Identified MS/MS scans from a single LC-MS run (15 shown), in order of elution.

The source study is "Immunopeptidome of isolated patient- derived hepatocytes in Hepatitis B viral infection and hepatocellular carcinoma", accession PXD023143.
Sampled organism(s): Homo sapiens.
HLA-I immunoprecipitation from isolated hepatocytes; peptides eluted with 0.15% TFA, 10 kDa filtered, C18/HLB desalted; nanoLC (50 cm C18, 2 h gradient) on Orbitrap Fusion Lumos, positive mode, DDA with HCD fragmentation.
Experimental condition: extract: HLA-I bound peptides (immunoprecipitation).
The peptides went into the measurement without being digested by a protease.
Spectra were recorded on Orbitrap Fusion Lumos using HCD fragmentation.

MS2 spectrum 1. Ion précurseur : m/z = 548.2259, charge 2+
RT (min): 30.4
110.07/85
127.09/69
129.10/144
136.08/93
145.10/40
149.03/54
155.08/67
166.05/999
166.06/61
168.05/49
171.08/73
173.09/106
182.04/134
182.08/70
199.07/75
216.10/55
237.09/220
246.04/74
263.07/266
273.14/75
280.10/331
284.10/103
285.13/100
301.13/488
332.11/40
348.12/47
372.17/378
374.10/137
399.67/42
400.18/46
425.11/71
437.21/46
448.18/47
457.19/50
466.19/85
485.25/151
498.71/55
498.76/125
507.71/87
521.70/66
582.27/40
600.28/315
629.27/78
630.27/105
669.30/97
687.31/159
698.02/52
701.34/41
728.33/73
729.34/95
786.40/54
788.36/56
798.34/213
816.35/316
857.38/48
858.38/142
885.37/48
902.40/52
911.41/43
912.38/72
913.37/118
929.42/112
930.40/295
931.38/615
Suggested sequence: YHALDSENM(ox) 0.99
Explained intensity: 57%
Order taken from the database: Y1-H2
Annotation: 110.07 -> immonium H, 136.08 -> immonium Y, 166.05 -> y1, 216.10 -> y2-CH4SO, 263.07 -> y2-NH3, 273.14 -> a2, 280.10 -> y2, 301.13 -> b2, 332.11 -> internal DSE, 372.17 -> b3, 399.67 -> b7-H2O++, 437.21 -> internal HALD, 457.19 -> b8-NH3++, 485.25 -> b4, 582.27 -> b5-H2O, 600.28 -> b5, 669.30 -> b6-H2O, 687.31 -> b6, 788.36 -> a7, 798.34 -> b7-H2O, 816.35 -> b7, 902.40 -> a8, 912.38 -> b8-H2O, 913.37 -> b8-NH3, 930.40 -> b8

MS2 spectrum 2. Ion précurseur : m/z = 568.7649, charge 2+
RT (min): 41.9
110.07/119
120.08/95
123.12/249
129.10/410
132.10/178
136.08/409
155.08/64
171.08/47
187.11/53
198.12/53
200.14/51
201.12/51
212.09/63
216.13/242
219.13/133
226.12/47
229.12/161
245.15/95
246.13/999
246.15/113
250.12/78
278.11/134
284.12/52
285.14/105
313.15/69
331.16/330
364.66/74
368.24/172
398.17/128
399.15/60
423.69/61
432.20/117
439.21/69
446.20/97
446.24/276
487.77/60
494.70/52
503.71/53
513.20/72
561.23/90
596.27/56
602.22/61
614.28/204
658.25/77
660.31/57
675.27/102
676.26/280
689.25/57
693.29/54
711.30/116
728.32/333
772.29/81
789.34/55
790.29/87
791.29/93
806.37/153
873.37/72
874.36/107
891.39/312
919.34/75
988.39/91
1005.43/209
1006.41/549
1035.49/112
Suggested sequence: SKDPGENYNL 0.99
Explained intensity: 43%
Order taken from the database: S1-K2, P4-E6
Annotation: 132.10 -> y1, 136.08 -> immonium Y, 198.12 -> b2-H2O, 216.13 -> b2, 229.12 -> y2-NH3, 246.15 -> y2, 284.12 -> internal PGE, 313.15 -> b3-H2O, 331.16 -> b3, 364.66 -> b7++, 398.17 -> internal PGEN, 399.15 -> internal DPGE, 446.20 -> b8++, 494.70 -> b9-NH3++, 561.23 -> internal PGENY, 596.27 -> b6-H2O, 614.28 -> b6, 675.27 -> internal PGENYN, 711.30 -> b7-NH3, 728.32 -> b7, 789.34 -> y7-NH3, 806.37 -> y7, 873.37 -> b8-H2O, 874.36 -> b8-NH3, 891.39 -> b8, 988.39 -> b9-NH3, 1005.43 -> b9

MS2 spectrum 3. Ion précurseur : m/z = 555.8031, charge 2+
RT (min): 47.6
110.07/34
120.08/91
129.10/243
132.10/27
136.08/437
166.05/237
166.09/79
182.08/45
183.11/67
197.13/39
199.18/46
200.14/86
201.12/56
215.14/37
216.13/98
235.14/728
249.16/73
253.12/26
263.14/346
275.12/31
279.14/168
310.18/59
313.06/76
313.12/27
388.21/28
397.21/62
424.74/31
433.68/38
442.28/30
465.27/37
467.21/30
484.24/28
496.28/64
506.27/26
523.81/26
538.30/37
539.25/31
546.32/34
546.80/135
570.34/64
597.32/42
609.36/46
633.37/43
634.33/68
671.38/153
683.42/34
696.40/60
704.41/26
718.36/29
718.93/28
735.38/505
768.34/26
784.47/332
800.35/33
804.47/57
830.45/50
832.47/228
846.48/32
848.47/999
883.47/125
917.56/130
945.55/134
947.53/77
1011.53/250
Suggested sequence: VYITRAQLM(ox) 0.99
Explained intensity: 73%
Order taken from the database: none
Annotation: 136.08 -> immonium Y, 166.05 -> y1, 215.14 -> y2-CH4SO, 235.14 -> a2, 263.14 -> b2, 279.14 -> y2, 424.74 -> y7++, 442.28 -> internal ITRA, 506.27 -> y8++, 523.81 -> p-CH4SO++, 546.80 -> p-H2O++, 570.34 -> y5-CH4SO, 633.37 -> b5, 634.33 -> y5, 671.38 -> y6-CH4SO, 704.41 -> b6, 718.36 -> y6-NH3, 735.38 -> y6, 784.47 -> y7-CH4SO, 804.47 -> a7, 830.45 -> y7-H2O, 832.47 -> b7, 848.47 -> y7, 917.56 -> a8, 945.55 -> b8, 947.53 -> y8-CH4SO, 1011.53 -> y8

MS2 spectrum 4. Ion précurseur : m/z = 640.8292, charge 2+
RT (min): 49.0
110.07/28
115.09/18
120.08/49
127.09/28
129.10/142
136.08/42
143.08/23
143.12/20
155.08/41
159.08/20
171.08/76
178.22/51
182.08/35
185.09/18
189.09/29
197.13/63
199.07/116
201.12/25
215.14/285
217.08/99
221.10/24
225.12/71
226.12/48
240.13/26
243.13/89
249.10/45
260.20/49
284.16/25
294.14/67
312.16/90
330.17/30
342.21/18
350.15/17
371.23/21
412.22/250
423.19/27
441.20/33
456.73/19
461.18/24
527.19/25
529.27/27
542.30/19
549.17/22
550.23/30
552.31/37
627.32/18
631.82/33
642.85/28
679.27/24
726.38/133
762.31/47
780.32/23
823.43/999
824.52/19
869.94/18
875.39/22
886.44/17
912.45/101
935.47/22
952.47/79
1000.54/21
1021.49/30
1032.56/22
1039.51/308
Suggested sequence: (pyro)-QHTEAETIQKL 0.90
Explained intensity: 10%
Order taken from the database: Q1-H2, E4-A5, I8-Q9, K10-L11
Annotation: 110.07 -> immonium H, 221.10 -> a2, 249.10 -> b2, 260.20 -> y2, 350.15 -> b3, 371.23 -> y3-NH3, 461.18 -> b4-H2O, 550.23 -> b5, 631.82 -> p-H2O++, 679.27 -> b6, 762.31 -> b7-H2O, 780.32 -> b7, 875.39 -> b8-H2O, 1032.56 -> y9
Likely also present: ELSEPSSTRIY, 2+, precursor 641.32. Ions: 182.08 -> y1, 243.13 -> b2, 330.17 -> b3, 552.31 -> y4, 726.38 -> y6, 823.43 -> y7, 952.47 -> y8, 1039.51 -> y9

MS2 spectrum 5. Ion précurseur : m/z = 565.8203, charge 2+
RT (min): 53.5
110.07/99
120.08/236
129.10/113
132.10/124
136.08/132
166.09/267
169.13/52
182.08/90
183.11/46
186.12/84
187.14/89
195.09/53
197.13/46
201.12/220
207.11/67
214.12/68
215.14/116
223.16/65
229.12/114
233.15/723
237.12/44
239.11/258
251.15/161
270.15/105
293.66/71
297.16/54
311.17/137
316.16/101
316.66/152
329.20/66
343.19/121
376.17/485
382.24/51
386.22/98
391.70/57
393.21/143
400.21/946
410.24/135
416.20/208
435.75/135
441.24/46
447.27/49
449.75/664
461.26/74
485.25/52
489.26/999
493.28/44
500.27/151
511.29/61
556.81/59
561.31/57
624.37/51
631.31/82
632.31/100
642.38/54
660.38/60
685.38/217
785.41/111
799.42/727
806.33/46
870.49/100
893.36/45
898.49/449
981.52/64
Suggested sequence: THHIPVNVTL 0.99
Explained intensity: 73%
Order taken from the database: T1-H2
Annotation: 110.07 -> immonium H, 132.10 -> y1, 169.13 -> internal PV-CO, 183.11 -> internal VT-H2O, 186.12 -> internal VN-CO, 197.13 -> internal PV, 201.12 -> internal VT, 214.12 -> internal VN, 215.14 -> y2-H2O, 223.16 -> internal HI-CO, 233.15 -> y2, 239.11 -> b2, 251.15 -> internal HI, 293.66 -> b5++, 311.17 -> internal PVN, 343.19 -> b6++, 376.17 -> b3, 391.70 -> b7-NH3++, 400.21 -> b7++, 410.24 -> internal PVNV, 441.24 -> b8-NH3++, 447.27 -> internal HIPV, 449.75 -> b8++, 461.26 -> a4, 489.26 -> b4, 500.27 -> b9++, 511.29 -> internal PVNVT, 556.81 -> p-H2O++, 624.37 -> y6-H2O, 642.38 -> y6, 685.38 -> b6, 799.42 -> b7, 870.49 -> a8, 898.49 -> b8, 981.52 -> b9-H2O

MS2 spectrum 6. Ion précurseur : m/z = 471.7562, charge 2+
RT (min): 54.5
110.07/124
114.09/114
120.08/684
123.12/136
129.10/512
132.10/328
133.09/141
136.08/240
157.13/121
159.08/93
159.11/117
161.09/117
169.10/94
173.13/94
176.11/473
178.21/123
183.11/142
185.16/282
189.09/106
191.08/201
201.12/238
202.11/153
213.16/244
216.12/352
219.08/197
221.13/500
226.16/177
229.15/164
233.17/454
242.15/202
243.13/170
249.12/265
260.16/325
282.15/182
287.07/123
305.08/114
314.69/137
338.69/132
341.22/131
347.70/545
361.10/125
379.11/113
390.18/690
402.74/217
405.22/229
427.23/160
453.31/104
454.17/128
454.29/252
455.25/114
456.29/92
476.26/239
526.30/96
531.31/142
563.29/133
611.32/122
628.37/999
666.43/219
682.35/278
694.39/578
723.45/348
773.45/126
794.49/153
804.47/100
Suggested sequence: FTPAVHASL 0.95
Explained intensity: 29%
Order taken from the database: F1-T2, P3-A4, H6-S8
Annotation: 110.07 -> immonium H, 114.09 -> y1-H2O, 120.08 -> immonium F, 132.10 -> y1, 201.12 -> y2-H2O, 221.13 -> a2, 249.12 -> b2, 338.69 -> y7-H2O++, 347.70 -> y7++, 405.22 -> internal PAVH, 427.23 -> y4, 476.26 -> internal PAVHA, 526.30 -> y5, 563.29 -> internal PAVHAS, 694.39 -> y7
Likely also present: M(ox)AGPLRAPL, 2+, precursor 471.27. Ions: 219.08 -> b2, 229.15 -> y2, 456.29 -> y4, 666.43 -> y6, 723.45 -> y7, 794.49 -> y8

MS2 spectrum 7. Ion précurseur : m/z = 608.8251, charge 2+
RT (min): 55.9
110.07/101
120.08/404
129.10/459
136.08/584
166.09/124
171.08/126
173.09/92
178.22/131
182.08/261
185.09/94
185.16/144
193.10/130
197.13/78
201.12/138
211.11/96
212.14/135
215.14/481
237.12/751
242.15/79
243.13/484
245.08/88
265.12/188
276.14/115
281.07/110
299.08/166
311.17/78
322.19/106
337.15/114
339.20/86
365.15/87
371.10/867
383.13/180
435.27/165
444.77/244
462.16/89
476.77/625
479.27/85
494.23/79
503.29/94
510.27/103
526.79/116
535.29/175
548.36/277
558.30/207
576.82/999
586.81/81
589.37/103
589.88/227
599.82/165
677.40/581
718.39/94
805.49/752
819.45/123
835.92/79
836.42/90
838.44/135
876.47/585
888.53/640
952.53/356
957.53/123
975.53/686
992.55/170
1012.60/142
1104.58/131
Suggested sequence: TYM(ox)KEILRF 0.99
Explained intensity: 47%
Order taken from the database: none
Annotation: 120.08 -> immonium F, 136.08 -> immonium Y, 166.09 -> y1, 237.12 -> a2, 265.12 -> b2, 322.19 -> y2, 339.20 -> y5++, 435.27 -> y3, 444.77 -> y7-CH4SO++, 476.77 -> y7++, 548.36 -> y4, 558.30 -> y8++, 576.82 -> p-CH4SO++, 599.82 -> p-H2O++, 677.40 -> y5, 805.49 -> y6, 888.53 -> y7-CH4SO, 952.53 -> y7

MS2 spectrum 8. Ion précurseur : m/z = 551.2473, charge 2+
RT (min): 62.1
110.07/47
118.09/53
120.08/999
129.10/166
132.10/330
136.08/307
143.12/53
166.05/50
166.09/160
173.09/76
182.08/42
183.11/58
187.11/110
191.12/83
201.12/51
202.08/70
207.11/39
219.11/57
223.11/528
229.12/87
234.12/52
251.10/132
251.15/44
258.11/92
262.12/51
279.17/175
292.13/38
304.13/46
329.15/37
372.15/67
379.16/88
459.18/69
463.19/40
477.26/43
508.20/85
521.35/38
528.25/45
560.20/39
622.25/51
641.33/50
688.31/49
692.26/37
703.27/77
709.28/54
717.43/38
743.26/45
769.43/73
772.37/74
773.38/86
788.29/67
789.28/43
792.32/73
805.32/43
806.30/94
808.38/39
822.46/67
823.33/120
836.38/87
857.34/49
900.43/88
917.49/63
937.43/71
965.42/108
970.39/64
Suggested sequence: SYQENSNFL 0.99
Explained intensity: 57%
Order taken from the database: S1-Y2
Annotation: 120.08 -> immonium F, 132.10 -> y1, 136.08 -> immonium Y, 202.08 -> internal NS, 223.11 -> a2, 234.12 -> internal NF-CO, 251.10 -> b2, 258.11 -> internal QE, 262.12 -> internal NF, 279.17 -> y2, 292.13 -> internal YQ, 372.15 -> internal QEN, 379.16 -> b3, 459.18 -> internal QENS, 508.20 -> b4, 622.25 -> b5, 692.26 -> b6-NH3, 709.28 -> b6, 805.32 -> b7-H2O, 806.30 -> b7-NH3, 823.33 -> b7, 970.39 -> b8

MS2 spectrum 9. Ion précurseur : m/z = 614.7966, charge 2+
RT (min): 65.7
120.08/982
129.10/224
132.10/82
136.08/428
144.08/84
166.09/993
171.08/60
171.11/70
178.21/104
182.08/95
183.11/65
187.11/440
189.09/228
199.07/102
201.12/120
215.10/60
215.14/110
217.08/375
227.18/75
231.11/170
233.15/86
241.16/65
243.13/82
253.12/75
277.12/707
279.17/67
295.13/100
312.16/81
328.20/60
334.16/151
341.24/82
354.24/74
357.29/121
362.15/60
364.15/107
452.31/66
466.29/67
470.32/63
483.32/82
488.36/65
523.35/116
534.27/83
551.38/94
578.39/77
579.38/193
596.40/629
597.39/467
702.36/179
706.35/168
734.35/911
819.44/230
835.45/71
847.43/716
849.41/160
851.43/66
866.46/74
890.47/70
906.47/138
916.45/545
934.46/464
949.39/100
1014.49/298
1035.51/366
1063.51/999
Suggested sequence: DVYRAEISEF 0.99
Explained intensity: 69%
Order taken from the database: D1-V2, A5-E6
Annotation: 120.08 -> immonium F, 136.08 -> immonium Y, 166.09 -> y1, 183.11 -> internal IS-H2O, 187.11 -> a2, 189.09 -> internal SE-CO, 199.07 -> internal SE-H2O, 201.12 -> internal IS, 215.10 -> b2, 215.14 -> internal EI-CO, 217.08 -> internal SE, 243.13 -> internal EI, 277.12 -> y2-H2O, 295.13 -> y2, 364.15 -> y3-H2O, 534.27 -> b4, 706.35 -> a6, 734.35 -> b6, 819.44 -> a7, 847.43 -> b7, 851.43 -> y7, 906.47 -> a8, 916.45 -> b8-H2O, 934.46 -> b8, 1014.49 -> y8, 1035.51 -> a9, 1063.51 -> b9

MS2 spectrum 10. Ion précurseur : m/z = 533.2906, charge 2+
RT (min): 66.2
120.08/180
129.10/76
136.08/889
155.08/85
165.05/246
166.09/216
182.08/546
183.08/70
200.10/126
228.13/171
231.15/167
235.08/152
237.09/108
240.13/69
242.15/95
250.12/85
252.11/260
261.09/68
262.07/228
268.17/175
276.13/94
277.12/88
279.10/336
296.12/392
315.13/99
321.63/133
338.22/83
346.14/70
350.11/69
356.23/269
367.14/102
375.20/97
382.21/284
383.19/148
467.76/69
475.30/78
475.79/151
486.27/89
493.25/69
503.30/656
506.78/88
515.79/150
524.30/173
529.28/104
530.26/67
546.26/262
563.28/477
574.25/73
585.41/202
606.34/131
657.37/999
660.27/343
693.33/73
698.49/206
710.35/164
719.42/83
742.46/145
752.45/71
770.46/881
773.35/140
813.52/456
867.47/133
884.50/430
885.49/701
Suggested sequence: KQVFPGLNY 0.99
Explained intensity: 58%
Order taken from the database: K1-V3, P5-G6
Annotation: 120.08 -> immonium F, 136.08 -> immonium Y, 155.08 -> internal PG, 182.08 -> y1, 228.13 -> internal QV, 240.13 -> b2-NH3, 268.17 -> internal PGL, 279.10 -> y2-NH3, 296.12 -> y2, 338.22 -> b3-H2O, 356.23 -> b3, 375.20 -> internal QVF, 382.21 -> internal PGLN, 475.30 -> a4, 486.27 -> b4-NH3, 503.30 -> b4, 546.26 -> y5-NH3, 563.28 -> y5, 657.37 -> b6, 693.33 -> y6-NH3, 710.35 -> y6, 742.46 -> a7, 752.45 -> b7-H2O, 770.46 -> b7, 867.47 -> b8-NH3, 884.50 -> b8

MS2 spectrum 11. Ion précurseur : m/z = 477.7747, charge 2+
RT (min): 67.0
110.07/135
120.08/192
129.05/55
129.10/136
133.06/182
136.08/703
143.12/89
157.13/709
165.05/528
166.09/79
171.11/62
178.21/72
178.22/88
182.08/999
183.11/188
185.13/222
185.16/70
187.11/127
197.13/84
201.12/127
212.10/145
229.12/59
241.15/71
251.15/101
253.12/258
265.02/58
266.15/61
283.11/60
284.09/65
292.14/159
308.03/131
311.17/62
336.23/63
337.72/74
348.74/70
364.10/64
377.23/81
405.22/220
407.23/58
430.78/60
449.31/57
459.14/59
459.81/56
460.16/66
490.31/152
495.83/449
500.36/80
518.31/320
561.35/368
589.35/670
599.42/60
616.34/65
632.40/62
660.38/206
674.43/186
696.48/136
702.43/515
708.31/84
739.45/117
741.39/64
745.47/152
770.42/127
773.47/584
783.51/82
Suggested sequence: ALGPHLLAY 0.99
Explained intensity: 55%
Order taken from the database: A1-L2, G3-P4, H5-L6
Annotation: 110.07 -> immonium H, 136.08 -> immonium Y, 143.12 -> internal LG-CO, 157.13 -> a2, 171.11 -> internal LG, 182.08 -> y1, 185.13 -> b2, 251.15 -> internal HL, 253.12 -> y2, 292.14 -> internal GPH, 405.22 -> internal LGPH, 561.35 -> a6, 589.35 -> b6, 616.34 -> y5, 674.43 -> a7, 702.43 -> b7, 745.47 -> a8, 770.42 -> y7, 773.47 -> b8

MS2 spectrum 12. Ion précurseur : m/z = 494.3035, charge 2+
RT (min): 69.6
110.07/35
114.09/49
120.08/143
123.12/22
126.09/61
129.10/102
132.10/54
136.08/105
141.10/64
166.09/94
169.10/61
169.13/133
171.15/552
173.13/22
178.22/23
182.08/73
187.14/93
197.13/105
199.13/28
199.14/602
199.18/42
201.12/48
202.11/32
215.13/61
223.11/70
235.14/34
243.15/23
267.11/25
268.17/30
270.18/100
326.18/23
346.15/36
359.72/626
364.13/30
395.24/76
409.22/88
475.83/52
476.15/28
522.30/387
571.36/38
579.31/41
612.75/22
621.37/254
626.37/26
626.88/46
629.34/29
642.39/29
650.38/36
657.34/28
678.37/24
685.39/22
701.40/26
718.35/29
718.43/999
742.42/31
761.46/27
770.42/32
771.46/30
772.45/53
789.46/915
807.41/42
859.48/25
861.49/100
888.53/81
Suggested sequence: VVAPVLSRF 0.99
Explained intensity: 75%
Order taken from the database: S7-R8
Annotation: 120.08 -> immonium F, 141.10 -> internal AP-CO, 166.09 -> y1, 169.10 -> internal AP, 169.13 -> internal PV-CO, 171.15 -> a2, 173.13 -> internal LS-CO, 197.13 -> internal PV, 199.14 -> b2, 201.12 -> internal LS, 268.17 -> internal VAP, 270.18 -> b3, 359.72 -> y6++, 395.24 -> y7++, 409.22 -> y3, 522.30 -> y4, 621.37 -> y5, 701.40 -> y6-NH3, 718.43 -> y6, 771.46 -> y7-H2O, 789.46 -> y7, 888.53 -> y8

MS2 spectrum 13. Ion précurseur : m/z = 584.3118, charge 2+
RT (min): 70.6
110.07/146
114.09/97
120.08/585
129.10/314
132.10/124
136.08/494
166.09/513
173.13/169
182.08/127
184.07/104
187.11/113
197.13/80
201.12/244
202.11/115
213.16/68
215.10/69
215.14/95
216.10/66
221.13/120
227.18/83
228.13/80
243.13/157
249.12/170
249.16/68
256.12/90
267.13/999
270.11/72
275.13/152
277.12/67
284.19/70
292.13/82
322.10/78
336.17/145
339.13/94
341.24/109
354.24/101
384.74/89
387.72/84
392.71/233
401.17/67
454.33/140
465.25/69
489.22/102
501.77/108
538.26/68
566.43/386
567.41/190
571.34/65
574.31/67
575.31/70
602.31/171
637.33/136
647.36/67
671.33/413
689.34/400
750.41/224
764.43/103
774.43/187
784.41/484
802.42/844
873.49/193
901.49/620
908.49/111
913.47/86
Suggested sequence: HHVDLSLVTF 0.99
Explained intensity: 59%
Order taken from the database: V3-D4
Annotation: 110.07 -> immonium H, 120.08 -> immonium F, 166.09 -> y1, 173.13 -> internal LS-CO, 187.11 -> internal VD-CO, 201.12 -> internal LS, 213.16 -> internal LV, 215.10 -> internal VD, 249.12 -> y2-H2O, 267.13 -> y2, 275.13 -> b2, 336.17 -> b6-H2O++, 392.71 -> b7-H2O++, 489.22 -> b4, 501.77 -> b9++, 574.31 -> a5, 575.31 -> p-H2O++, 602.31 -> b5, 671.33 -> b6-H2O, 689.34 -> b6, 784.41 -> b7-H2O, 802.42 -> b7, 873.49 -> a8, 901.49 -> b8

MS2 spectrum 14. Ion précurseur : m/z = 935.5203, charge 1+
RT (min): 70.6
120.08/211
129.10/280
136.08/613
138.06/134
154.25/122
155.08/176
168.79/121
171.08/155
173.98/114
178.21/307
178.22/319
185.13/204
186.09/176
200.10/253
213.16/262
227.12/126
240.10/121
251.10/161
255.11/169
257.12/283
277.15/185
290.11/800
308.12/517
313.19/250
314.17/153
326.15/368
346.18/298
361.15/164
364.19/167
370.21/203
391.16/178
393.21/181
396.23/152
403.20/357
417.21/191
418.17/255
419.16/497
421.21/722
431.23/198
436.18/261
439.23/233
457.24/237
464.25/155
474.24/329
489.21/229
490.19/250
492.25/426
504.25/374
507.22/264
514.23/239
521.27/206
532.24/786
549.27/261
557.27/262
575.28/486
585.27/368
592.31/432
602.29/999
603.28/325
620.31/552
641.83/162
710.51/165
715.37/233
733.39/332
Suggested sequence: IAQGSYIAL 0.99
Explained intensity: 41%
Order taken from the database: I1-A2, A8-L9
Annotation: 136.08 -> immonium Y, 185.13 -> b2, 257.12 -> internal AQG, 290.11 -> internal GSY-H2O, 308.12 -> internal GSY, 313.19 -> b3, 346.18 -> internal SYI-H2O, 364.19 -> internal SYI, 370.21 -> b4, 421.21 -> internal GSYI, 436.18 -> internal QGSY, 439.23 -> b5-H2O, 457.24 -> b5, 592.31 -> a6, 602.29 -> b6-H2O, 603.28 -> b6-NH3, 620.31 -> b6, 715.37 -> b7-H2O, 733.39 -> b7

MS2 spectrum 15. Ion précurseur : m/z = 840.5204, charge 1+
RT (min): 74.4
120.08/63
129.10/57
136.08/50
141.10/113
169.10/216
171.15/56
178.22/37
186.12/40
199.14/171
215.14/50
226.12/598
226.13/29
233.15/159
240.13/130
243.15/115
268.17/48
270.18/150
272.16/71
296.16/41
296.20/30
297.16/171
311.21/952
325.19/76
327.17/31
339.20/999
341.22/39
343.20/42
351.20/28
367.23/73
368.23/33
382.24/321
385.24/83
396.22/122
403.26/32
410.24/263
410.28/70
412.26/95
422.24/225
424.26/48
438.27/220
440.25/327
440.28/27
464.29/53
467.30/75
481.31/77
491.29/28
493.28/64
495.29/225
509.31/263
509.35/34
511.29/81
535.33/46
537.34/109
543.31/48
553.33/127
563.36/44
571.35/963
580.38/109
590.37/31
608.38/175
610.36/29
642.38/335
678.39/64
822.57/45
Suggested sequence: VVAPAGITL 0.99
Explained intensity: 58%
Order taken from the database: T8-L9
Annotation: 171.15 -> a2, 199.14 -> b2, 215.14 -> y2-H2O, 226.12 -> internal PAG, 233.15 -> y2, 240.13 -> internal APA, 268.17 -> internal VAP, 270.18 -> b3, 272.16 -> internal GIT, 297.16 -> internal APAG, 339.20 -> internal VAPA, 343.20 -> internal AGIT, 367.23 -> b4, 385.24 -> y4-H2O, 403.26 -> y4, 410.28 -> a5, 438.27 -> b5, 440.25 -> internal PAGIT, 467.30 -> a6, 495.29 -> b6, 553.33 -> y6-H2O, 571.35 -> y6, 580.38 -> a7, 590.37 -> b7-H2O, 608.38 -> b7, 642.38 -> y7